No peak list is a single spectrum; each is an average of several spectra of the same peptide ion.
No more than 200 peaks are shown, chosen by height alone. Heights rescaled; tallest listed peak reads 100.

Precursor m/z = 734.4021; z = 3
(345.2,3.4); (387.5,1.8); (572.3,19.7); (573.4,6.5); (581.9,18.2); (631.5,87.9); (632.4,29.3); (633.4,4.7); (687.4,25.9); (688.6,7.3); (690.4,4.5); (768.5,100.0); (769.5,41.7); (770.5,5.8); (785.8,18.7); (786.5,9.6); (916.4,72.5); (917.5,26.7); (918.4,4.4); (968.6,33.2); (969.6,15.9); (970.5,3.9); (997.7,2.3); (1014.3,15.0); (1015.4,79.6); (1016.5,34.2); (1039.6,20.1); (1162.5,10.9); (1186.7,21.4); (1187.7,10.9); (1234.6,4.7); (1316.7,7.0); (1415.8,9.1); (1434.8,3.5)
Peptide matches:
#1 [+229.1629]-LSAADNDVFATVHPFVIR	99%
Calculated mass: 2200.1843 Da; Explained intensity: 94%
Annotated peaks: b(4) 572.3, b(4)+i 573.4, b(9)^2 581.9, y(5) 631.5, y(5)+i 632.4, b(5) 687.4, b(5)+i 688.6, y(6) 768.5, y(6)+i 769.5, b(13)^2 785.8, b(7) 916.4, b(7)+i 917.5, y(8) 968.6, y(8)+i 969.6, b(17)^2 1014.3, b(8) 1015.4, b(8)+i 1016.5, y(9) 1039.6, b(9) 1162.5, y(10) 1186.7, y(10)+i 1187.7, b(11)-H2O 1316.7, b(12)-H2O 1415.8

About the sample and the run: Species sampled: Zea mays. Which fragmentation method? CID. MS2 resolution: low (0.5 m/z tolerance).